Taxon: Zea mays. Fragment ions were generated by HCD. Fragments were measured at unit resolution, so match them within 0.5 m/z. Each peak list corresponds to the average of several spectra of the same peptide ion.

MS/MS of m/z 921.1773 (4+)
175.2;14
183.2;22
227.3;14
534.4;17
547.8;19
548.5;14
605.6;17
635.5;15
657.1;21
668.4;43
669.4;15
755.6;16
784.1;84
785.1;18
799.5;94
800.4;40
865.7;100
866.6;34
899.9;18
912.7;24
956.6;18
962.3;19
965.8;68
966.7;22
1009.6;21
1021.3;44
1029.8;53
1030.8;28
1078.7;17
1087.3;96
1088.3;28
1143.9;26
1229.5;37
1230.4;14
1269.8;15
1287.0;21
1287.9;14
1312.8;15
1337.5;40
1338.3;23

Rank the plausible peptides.
VHGSSEAMPITDGNLDQSLYGANDDFGAREPYVR 0.99

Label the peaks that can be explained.
y1 at 175.2, y4 at 534.4, y10^2+ at 605.6, b7 at 668.4, b7 iso1 at 669.4, b15^2+ or y13^2+ at 755.6, y14^2+ at 784.1, b8 at 799.5, b8 iso1 at 800.4, y15^2+ at 865.7, y26^3+ at 962.3, y17^2+ at 965.8, b10 at 1009.6, y18^2+ at 1029.8, y19^2+ or b21^2+ at 1087.3, y20^2+ at 1143.9, y22^2+ at 1229.5, y23^2+ at 1287.0, y24^2+ at 1337.5

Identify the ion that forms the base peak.
The peak at m/z 865.7 belongs to y15^2+, i.e. the last 15 residues (YGANDDFGAREPYVR), charge 2+.

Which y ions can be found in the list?
y1, y4, y10, y14, y15, y17, y18, y20, y22, y23, y24 and y26.

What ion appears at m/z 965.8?
Assignment for m/z 965.8: y17^2+, i.e. the last 17 residues (SLYGANDDFGAREPYVR), charge 2+.

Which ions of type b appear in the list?
b7, b8 and b10.